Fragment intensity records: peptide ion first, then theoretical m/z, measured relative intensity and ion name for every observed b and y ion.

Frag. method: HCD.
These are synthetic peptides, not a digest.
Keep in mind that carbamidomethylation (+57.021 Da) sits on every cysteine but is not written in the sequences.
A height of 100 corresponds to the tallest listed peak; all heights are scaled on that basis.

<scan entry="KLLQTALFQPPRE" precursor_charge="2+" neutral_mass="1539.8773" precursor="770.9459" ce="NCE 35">
<mz>148.060 242.186 304.162 355.270 401.214 483.329 498.267 584.377 626.326 655.414 697.419 768.498 773.394 886.478 915.566 957.515 1043.625 1058.563 1186.621 1299.706 1412.790</mz>
<rel_int>9 18 5 22 9 5 100 4 27 6 3 5 52 45 5 55 8 88 58 53 14</rel_int>
<label>"y1+" "b2+" "y2+" "b3+" "y3+" "b4+" "y4+" "b5+" "y5+" "b6+" "b12++" "b7+" "y6+" "y7+" "b8+" "y8+" "b9+" "y9+" "y10+" "y11+" "y12+"</label>
</scan>

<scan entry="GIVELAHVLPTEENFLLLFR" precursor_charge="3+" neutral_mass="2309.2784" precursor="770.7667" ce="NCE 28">
<mz>171.113 175.119 270.181 322.187 399.224 435.271 466.782 512.308 548.355 583.345 689.872 819.472 881.972 899.996 932.556 938.514 1070.594 1378.737</mz>
<rel_int>38 19 5 31 10 45 59 8 57 10 11 12 12 14 100 40 27 27</rel_int>
<label>"b2+" "y1+" "b3+" "y2+" "b4+" "y3+" "b9++" "b5+" "y4+" "b6+" "y11++" "b8+" "b16++" "y15++" "b9+" "b17++" "y18++" "y11+"</label>
</scan>

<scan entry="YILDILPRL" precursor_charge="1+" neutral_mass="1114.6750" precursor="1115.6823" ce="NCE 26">
<mz>385.256 498.340 505.266 611.424 618.350 726.451 731.434 984.588</mz>
<rel_int>9 9 9 100 13 6 8 11</rel_int>
<label>"y3+" "y4+" "b4+" "y5+" "b5+" "y6+" "b6+" "b8+"</label>
</scan>

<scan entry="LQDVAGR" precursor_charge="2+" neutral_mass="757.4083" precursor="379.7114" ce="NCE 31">
<mz>175.119 201.627 232.140 242.150 303.178 323.169 357.177 402.246 517.273 645.331</mz>
<rel_int>20 2 8 13 20 2 5 34 100 29</rel_int>
<label>"y1+" "y4++" "y2+" "b2+" "y3+" "y6++" "b3+" "y4+" "y5+" "y6+"</label>
</scan>

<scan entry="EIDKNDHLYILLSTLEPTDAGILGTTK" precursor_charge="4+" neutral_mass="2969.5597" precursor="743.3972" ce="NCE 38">
<mz>147.113 243.134 248.160 349.208 358.167 406.230 426.696 483.238 519.314 537.295 564.770 621.312 632.398 677.854 689.419 715.326 734.396 760.456 777.912 828.436 852.385 875.483 949.499 965.469 976.531 1073.584 1128.532 1202.626 1241.616 1354.700 1467.784</mz>
<rel_int>13 29 21 14 2 52 15 34 65 58 72 100 11 81 53 5 27 38 4 3 11 46 2 15 35 72 10 6 16 9 4</rel_int>
<label>"y1+" "b2+" "y2+" "y3+" "b6++" "y4+" "b7++" "b8++" "y5+" "y11++" "b9++" "b10++" "y6+" "b11++" "y7+" "b6+" "b12++" "y8+" "b13++" "b14++" "b7+" "y9+" "b16++" "b8+" "y10+" "y11+" "b9+" "y12+" "b10+" "b11+" "b12+"</label>
</scan>

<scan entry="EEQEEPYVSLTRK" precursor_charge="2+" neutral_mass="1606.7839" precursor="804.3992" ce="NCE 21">
<mz>259.092 387.151 516.194 604.378 645.236 675.357 703.446 739.878 963.562 1004.421 1092.605 1221.647</mz>
<rel_int>9 17 11 23 28 45 10 20 100 14 25 15</rel_int>
<label>"b2+" "b3+" "b4+" "y5+" "b5+" "y11++" "y6+" "y12++" "y8+" "b8+" "y9+" "y10+"</label>
</scan>

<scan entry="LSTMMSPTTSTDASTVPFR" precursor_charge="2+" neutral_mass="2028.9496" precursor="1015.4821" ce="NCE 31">
<mz>175.119 201.123 302.171 419.240 433.212 518.309 564.252 619.356 651.284 690.344 706.388 733.860 777.425 892.452 950.432 993.500 1080.532 1181.580 1282.627 1379.680 1466.712 1597.753 1728.793</mz>
<rel_int>9 4 14 45 4 6 3 4 2 8 8 2 27 8 1 10 16 12 10 100 46 18 2</rel_int>
<label>"y1+" "b2+" "b3+" "y3+" "b4+" "y4+" "b5+" "y5+" "b6+" "y13++" "y6+" "y14++" "y7+" "y8+" "b9+" "y9+" "y10+" "y11+" "y12+" "y13+" "y14+" "y15+" "y16+"</label>
</scan>

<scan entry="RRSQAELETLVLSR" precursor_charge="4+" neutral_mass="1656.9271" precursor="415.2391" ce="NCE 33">
<mz>157.108 175.119 188.121 237.655 262.151 264.654 300.172 357.856 364.694 375.235 421.236 474.303 485.757 501.283 536.281 587.388 592.823 599.337 642.357 688.435 728.380 841.464 970.506</mz>
<rel_int>1 32 3 3 33 1 2 1 58 97 32 84 100 2 63 11 21 1 3 3 2 1 2</rel_int>
<label>"b2++" "y1+" "y3++" "y4++" "y2+" "b4++" "b5++" "b9+++" "b6++" "y3+" "b7++" "y4+" "b8++" "y13+++" "b9++" "y5+" "b10++" "b5+" "b11++" "y6+" "b6+" "b7+" "b8+"</label>
</scan>

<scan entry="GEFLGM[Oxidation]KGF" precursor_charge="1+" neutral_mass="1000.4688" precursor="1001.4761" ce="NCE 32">
<mz>187.071 334.140 351.203 447.224 498.238 504.245 555.260 651.281 668.344 779.376 815.412 836.397</mz>
<rel_int>12 75 100 14 22 27 48 15 18 8 17 15</rel_int>
<label>"b2+" "b3+" "y3+" "b4+" "y4+" "b5+" "y5+" "b6+" "y6+" "b7+" "y7+" "b8+"</label>
</scan>

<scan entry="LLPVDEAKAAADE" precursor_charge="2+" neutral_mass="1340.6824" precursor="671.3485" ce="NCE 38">
<mz>148.060 227.175 263.087 324.228 334.124 405.162 423.297 476.199 538.324 558.264 604.294 675.331 804.373 919.400 937.535 1018.469 1115.521</mz>
<rel_int>85 60 100 7 15 7 1 10 1 51 58 48 21 90 1 36 19</rel_int>
<label>"y1+" "b2+" "y2+" "b3+" "y3+" "y4+" "b4+" "y5+" "b5+" "y11++" "y6+" "y7+" "y8+" "y9+" "b9+" "y10+" "y11+"</label>
</scan>

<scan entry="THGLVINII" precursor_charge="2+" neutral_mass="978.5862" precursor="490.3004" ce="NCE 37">
<mz>132.102 239.114 296.135 409.219 508.288 621.372 735.415</mz>
<rel_int>60 51 43 37 100 39 35</rel_int>
<label>"y1+" "b2+" "b3+" "b4+" "b5+" "b6+" "b7+"</label>
</scan>

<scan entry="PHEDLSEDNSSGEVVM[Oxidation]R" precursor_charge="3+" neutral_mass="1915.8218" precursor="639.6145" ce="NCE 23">
<mz>175.119 235.119 260.649 322.154 325.171 353.681 397.197 404.677 421.223 440.713 462.191 479.188 497.735 519.212 520.291 555.248 562.728 592.273 606.244 619.770 634.755 649.334 663.286 679.305 699.276 706.355 748.810 793.387 798.345 808.347 871.862 880.419 923.374 994.462 1037.417 1109.489 1124.449 1211.481 1397.545</mz>
<rel_int>6 5 6 19 1 8 18 2 55 14 13 6 8 39 50 5 76 18 19 3 8 25 6 11 59 100 30 71 7 20 3 28 22 8 21 2 16 5 5</rel_int>
<label>"y1+" "b2+" "y4++" "y2+" "y5++" "y6++" "y7++" "b7++" "y3+" "y8++" "b8++" "b4+" "y9++" "b9++" "y4+" "y10++" "b10++" "b5+" "b11++" "y11++" "b12++" "y5+" "y12++" "b6+" "b13++" "y6+" "b14++" "y7+" "b15++" "b7+" "b16++" "y8+" "b8+" "y9+" "b9+" "y10+" "b10+" "b11+" "b13+"</label>
</scan>

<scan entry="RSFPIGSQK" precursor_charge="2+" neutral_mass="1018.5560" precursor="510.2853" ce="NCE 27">
<mz>147.113 244.140 244.634 275.171 301.176 329.687 362.203 373.203 391.209 419.225 488.262 532.309 601.346 629.362 658.367 745.399 776.430 863.462 873.458</mz>
<rel_int>58 4 12 19 7 13 17 10 36 35 7 4 84 23 58 68 5 9 100</rel_int>
<label>"y1+" "b2+" "b4++" "y2+" "b5++" "b6++" "y3+" "b7++" "b3+" "y4+" "b4+" "y5+" "b5+" "y6+" "b6+" "b7+" "y7+" "y8+" "b8+"</label>
</scan>